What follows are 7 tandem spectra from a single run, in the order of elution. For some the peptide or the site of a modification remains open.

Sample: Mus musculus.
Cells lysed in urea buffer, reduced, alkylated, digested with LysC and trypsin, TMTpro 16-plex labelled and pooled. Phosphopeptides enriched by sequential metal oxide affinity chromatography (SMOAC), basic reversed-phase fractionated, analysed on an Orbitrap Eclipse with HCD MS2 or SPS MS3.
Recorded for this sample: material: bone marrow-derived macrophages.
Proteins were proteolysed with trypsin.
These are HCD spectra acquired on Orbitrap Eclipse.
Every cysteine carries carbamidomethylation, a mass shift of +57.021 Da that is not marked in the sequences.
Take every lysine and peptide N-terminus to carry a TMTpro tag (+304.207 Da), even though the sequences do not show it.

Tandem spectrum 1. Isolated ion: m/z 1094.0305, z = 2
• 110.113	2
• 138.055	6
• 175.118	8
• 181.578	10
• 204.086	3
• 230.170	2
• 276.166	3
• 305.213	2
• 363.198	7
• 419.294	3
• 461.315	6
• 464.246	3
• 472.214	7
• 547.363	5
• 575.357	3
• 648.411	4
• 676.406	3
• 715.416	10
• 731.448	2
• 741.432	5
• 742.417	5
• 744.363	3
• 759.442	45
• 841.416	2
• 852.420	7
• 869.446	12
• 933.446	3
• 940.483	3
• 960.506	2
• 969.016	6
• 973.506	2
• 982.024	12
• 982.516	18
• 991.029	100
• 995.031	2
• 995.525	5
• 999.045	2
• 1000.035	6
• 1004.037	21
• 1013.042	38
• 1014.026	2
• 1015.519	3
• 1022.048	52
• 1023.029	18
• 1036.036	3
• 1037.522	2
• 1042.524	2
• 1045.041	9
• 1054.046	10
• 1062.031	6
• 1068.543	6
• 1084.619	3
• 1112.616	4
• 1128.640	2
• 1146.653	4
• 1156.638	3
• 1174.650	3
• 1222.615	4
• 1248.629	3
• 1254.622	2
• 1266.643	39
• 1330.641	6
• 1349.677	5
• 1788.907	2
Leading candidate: RNTT[Phospho]PTGAAPPAGM[Oxidation]TSTR, probability 98%
Molecular formula: C80[13C]7H149N26[15N]2O33PS
From protein: Microtubule-associated protein 4 (Map4, P27546)
Taxon: Mus musculus
Annotation: 175.118 -> y_1, 276.166 -> y_2, 305.213 -> intact tag, 363.198 -> y_3, 461.315 -> b_1, 464.246 -> y_4, 547.363 -> a_2, 575.357 -> b_2, 648.411 -> a_3, 676.406 -> b_3, 759.442 -> b_4-H3PO4, 869.446 -> y_9-CH4SO, 933.446 -> y_9, 940.483 -> y_10-CH4SO, 1045.041 -> p-H3PO4++, 1062.031 -> p-CH4SO++, 1068.543 -> y_12-CH4SO, 1156.638 -> b_9-H3PO4, 1254.622 -> b_9, 1266.643 -> y_14-CH4SO, 1330.641 -> y_14

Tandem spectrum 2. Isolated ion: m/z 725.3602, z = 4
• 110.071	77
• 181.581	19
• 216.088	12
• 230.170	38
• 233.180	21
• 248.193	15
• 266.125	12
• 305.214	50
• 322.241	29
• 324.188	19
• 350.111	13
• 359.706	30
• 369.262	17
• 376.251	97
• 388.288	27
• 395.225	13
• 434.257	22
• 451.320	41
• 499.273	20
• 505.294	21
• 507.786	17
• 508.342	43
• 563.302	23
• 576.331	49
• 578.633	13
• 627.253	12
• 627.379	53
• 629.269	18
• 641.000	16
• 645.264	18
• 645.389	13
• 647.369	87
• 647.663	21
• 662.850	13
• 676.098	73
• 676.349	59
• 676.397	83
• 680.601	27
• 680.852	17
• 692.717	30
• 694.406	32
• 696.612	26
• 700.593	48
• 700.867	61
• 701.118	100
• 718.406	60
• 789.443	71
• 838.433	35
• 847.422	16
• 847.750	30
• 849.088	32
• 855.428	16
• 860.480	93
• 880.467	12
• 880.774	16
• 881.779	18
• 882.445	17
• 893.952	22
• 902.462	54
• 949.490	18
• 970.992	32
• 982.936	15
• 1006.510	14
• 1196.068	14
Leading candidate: EAAAAAAHQQALREES[Phospho]GEGEKG, probability 99%
Molecular formula: C105[13C]14H195N32[15N]4O45P
From protein: Mitotic deacetylase associated SANT domain protein (Mideas, E9Q2I4)
Taxon: Mus musculus
Annotation: 110.071 -> Imm-H, 266.125 -> internal HQ, 305.214 -> intact tag, 434.257 -> b_1, 499.273 -> b_8++, 505.294 -> b_2, 508.342 -> y_2, 563.302 -> b_9++, 576.331 -> b_3, 647.369 -> b_4, 662.850 -> b_11++, 676.397 -> y_4-H2O, 694.406 -> y_4, 700.867 -> p-H3PO4++++, 701.118 -> p-H3PO4++++ iso1, 718.406 -> b_5, 789.443 -> b_6, 838.433 -> y_13-H3PO4++, 860.480 -> b_7, 880.467 -> y_6, 902.462 -> y_14-H3PO4++, 949.490 -> y_7-H3PO4, 970.992 -> y_15-H3PO4++, 1006.510 -> y_16-H3PO4++

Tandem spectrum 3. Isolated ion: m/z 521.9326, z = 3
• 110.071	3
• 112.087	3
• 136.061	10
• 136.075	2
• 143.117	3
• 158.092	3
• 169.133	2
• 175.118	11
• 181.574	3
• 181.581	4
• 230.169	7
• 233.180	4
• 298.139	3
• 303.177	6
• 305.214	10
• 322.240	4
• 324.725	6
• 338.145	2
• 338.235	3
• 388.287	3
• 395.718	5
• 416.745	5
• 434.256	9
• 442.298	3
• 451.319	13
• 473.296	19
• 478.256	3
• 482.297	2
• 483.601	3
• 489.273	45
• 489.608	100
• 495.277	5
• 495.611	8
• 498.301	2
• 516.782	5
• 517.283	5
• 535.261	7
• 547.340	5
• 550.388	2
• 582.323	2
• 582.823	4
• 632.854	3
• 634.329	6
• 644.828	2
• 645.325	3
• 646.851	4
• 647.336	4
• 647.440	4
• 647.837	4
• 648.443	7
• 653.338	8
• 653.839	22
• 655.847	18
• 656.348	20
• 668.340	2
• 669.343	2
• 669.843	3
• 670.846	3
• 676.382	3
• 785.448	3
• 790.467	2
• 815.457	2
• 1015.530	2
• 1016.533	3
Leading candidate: ELERVYS[Phospho]QR, probability 99%
Molecular formula: C58[13C]7H108N17[15N]2O23P
From protein: Leucine repeat adapter protein 25 (Fam89b, Q9QUI1)
Taxon: Mus musculus
Annotation: 112.087 -> Imm-R-NH3, 136.075 -> Imm-Y, 158.092 -> y_1-NH3, 175.118 -> y_1, 303.177 -> y_2, 305.214 -> intact tag, 395.718 -> y_6-H3PO4++, 416.745 -> b_4++, 434.256 -> b_1, 489.273 -> p-H3PO4+++, 498.301 -> internal LERV, 516.782 -> y_8-H3PO4++, 517.283 -> y_8-H3PO4++ iso1, 535.261 -> y_4-H3PO4, 547.340 -> b_2, 582.323 -> b_7-H3PO4++, 634.329 -> y_5-H3PO4, 676.382 -> b_3, 815.457 -> b_4-NH3

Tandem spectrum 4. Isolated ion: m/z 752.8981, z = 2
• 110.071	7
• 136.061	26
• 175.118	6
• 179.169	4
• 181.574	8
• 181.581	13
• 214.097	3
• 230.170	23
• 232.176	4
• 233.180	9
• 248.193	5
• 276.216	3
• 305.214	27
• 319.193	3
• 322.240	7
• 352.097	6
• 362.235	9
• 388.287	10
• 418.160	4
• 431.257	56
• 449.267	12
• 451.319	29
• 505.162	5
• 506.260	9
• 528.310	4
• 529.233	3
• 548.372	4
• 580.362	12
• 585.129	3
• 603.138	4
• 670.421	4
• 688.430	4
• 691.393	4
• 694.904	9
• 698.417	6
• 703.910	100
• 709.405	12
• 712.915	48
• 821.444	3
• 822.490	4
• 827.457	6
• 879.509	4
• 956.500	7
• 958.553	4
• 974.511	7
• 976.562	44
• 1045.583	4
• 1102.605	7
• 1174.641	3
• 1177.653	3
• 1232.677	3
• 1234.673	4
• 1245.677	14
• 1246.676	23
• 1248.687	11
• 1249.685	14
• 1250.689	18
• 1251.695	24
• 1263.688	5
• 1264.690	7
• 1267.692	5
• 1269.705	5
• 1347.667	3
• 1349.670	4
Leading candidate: GS[Phospho]PGLEEK, probability 99%
Molecular formula: C50[13C]14H108N11[15N]4O23P
From protein: Docking protein 2 (Dok2, O70469)
Taxon: Mus musculus
Annotation: 305.214 -> intact tag, 362.235 -> b_1, 431.257 -> b_2-H3PO4, 451.319 -> y_1, 528.310 -> b_3-H3PO4, 529.233 -> b_2, 580.362 -> y_2, 691.393 -> y_3-H2O, 698.417 -> b_5-H3PO4, 703.910 -> p-H3PO4++, 709.405 -> y_3, 822.490 -> y_4, 827.457 -> b_6-H3PO4, 879.509 -> y_5, 956.500 -> b_7-H3PO4, 958.553 -> y_6-H2O, 976.562 -> y_6, 1045.583 -> y_7-H3PO4

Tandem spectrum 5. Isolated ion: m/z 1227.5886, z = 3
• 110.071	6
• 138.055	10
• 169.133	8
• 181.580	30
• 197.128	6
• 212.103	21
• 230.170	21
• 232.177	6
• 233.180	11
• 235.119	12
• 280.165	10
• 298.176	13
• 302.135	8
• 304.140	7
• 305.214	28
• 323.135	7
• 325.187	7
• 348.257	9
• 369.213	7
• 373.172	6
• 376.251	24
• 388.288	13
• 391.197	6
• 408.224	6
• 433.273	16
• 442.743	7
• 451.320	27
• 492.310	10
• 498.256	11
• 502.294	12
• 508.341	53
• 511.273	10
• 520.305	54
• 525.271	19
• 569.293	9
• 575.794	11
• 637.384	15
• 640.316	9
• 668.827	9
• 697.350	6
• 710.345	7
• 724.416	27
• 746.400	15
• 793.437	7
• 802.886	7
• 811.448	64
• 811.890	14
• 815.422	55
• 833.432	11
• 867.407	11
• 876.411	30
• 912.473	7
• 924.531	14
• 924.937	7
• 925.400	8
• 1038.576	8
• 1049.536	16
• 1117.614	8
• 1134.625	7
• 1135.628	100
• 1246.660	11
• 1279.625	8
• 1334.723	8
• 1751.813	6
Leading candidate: AGSPES[Phospho]PHTEGTGQEPVTAEAQPNISSEGK, probability 98%
Molecular formula: C139[13C]14H245N38[15N]4O60P
From protein: Rab11 family-interacting protein 1 (Rab11fip1, E9Q8L9)
Taxon: Mus musculus
Annotation: 110.071 -> Imm-H, 169.133 -> internal PV-CO, 197.128 -> internal PV, 212.103 -> internal PN, 235.119 -> internal PH, 280.165 -> internal PVT-H2O, 298.176 -> internal PVT, 302.135 -> internal TAE, 305.214 -> intact tag, 325.187 -> internal PNI, 348.257 -> a_1, 369.213 -> internal PVTA, 373.172 -> internal TAEA, 376.251 -> b_1, 433.273 -> b_2, 451.320 -> y_1, 492.310 -> a_3, 498.256 -> internal PVTAE, 502.294 -> b_3-H2O, 508.341 -> y_2, 511.273 -> y_7-NH3++, 520.305 -> b_3, 525.271 -> b_8-H3PO4++, 569.293 -> internal PVTAEA, 575.794 -> b_9-H3PO4++, 637.384 -> y_3, 640.316 -> b_10-H3PO4++, 668.827 -> b_11-H3PO4++, 724.416 -> y_4, 746.400 -> b_5, 793.437 -> y_5-H2O, 811.448 -> y_5, 811.890 -> b_14-H3PO4++, 815.422 -> b_6-H3PO4, 876.411 -> b_15-H3PO4++, 912.473 -> b_7-H3PO4, 924.531 -> y_6, 924.937 -> b_16-H3PO4++, 925.400 -> b_15++, 1038.576 -> y_7, 1049.536 -> b_8-H3PO4, 1117.614 -> y_8-H2O, 1135.628 -> y_8, 1246.660 -> y_9-NH3, 1279.625 -> b_10-H3PO4, 1334.723 -> y_10, 1751.813 -> b_15-H3PO4

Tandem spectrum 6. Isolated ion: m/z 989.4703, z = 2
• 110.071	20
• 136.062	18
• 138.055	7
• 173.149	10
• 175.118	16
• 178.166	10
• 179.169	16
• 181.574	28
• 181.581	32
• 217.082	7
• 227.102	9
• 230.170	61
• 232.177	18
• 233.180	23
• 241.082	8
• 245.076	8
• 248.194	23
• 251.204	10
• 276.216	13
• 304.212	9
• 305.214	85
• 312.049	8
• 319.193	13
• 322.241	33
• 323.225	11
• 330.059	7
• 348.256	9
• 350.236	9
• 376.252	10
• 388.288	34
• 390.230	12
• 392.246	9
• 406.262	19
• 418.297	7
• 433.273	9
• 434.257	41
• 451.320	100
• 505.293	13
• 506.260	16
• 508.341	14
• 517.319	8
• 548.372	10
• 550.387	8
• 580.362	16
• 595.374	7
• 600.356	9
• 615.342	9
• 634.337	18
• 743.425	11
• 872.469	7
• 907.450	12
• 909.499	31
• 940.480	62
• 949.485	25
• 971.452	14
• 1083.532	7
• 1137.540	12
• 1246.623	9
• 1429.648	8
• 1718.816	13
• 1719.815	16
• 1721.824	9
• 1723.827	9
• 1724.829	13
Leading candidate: EAEGS[Phospho]FTEYEK, probability 80% or EAEGSFT[Phospho]EYEK, probability 15%
Same sequence; the site is what is uncertain.
From protein: Nuclear autoantigenic sperm protein (Nasp, Q99MD9)
Taxon: Mus musculus
Annotation under the best match: 305.214 -> intact tag, 406.262 -> a_1, 434.257 -> b_1, 451.320 -> y_1, 505.293 -> b_2, 580.362 -> y_2, 634.337 -> b_3, 743.425 -> y_3, 872.469 -> y_4, 907.450 -> b_6-H3PO4, 940.480 -> p-H3PO4++, 1137.540 -> b_8-H3PO4, 1246.623 -> y_8-H3PO4, 1429.648 -> b_10-H3PO4

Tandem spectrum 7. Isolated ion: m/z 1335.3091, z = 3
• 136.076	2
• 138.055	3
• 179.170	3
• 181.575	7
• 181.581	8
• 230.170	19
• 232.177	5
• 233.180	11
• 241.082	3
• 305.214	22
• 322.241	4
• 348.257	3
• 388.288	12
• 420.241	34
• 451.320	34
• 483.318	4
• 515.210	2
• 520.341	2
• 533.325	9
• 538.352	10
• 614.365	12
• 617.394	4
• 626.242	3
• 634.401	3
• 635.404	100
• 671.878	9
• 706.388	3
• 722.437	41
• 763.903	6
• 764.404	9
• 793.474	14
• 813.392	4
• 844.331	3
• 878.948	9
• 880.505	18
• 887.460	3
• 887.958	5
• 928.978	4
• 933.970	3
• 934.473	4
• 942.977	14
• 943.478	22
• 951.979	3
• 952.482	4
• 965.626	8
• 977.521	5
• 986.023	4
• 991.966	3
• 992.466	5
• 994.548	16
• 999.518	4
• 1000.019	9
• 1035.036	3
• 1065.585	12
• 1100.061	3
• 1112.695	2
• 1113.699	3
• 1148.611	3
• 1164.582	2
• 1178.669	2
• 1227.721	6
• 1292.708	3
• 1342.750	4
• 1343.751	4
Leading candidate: DIKFDDS[Phospho]DTEQIAEEGDDNLANSASPSK, probability 98%
Molecular formula: C147[13C]21H267N36[15N]6O67P
From protein: 1-phosphatidylinositol 3-phosphate 5-kinase (Pikfyve, Q9Z1T6)
Taxon: Mus musculus
Annotation: 305.214 -> intact tag, 420.241 -> b_1, 451.320 -> y_1, 483.318 -> b_3++, 520.341 -> y_2-H2O, 533.325 -> b_2, 538.352 -> y_2, 614.365 -> b_5++, 617.394 -> y_3-H2O, 635.404 -> y_3, 671.878 -> b_6++, 706.388 -> b_7-H3PO4++, 722.437 -> y_4, 763.903 -> b_8-H3PO4++, 764.404 -> b_8-H3PO4++ iso1, 793.474 -> y_5, 878.948 -> b_10-H3PO4++, 880.505 -> y_6, 942.977 -> b_11-H3PO4++, 943.478 -> b_11-H3PO4++ iso1, 965.626 -> b_3, 977.521 -> y_7-NH3, 991.966 -> b_11++, 992.466 -> b_11++ iso1, 994.548 -> y_7, 999.518 -> b_12-H3PO4++, 1000.019 -> b_12-H3PO4++ iso1, 1035.036 -> b_13-H3PO4++, 1065.585 -> y_8, 1112.695 -> b_4, 1113.699 -> b_4 iso1, 1178.669 -> y_9, 1227.721 -> b_5, 1292.708 -> y_10, 1342.750 -> b_6, 1343.751 -> b_6 iso1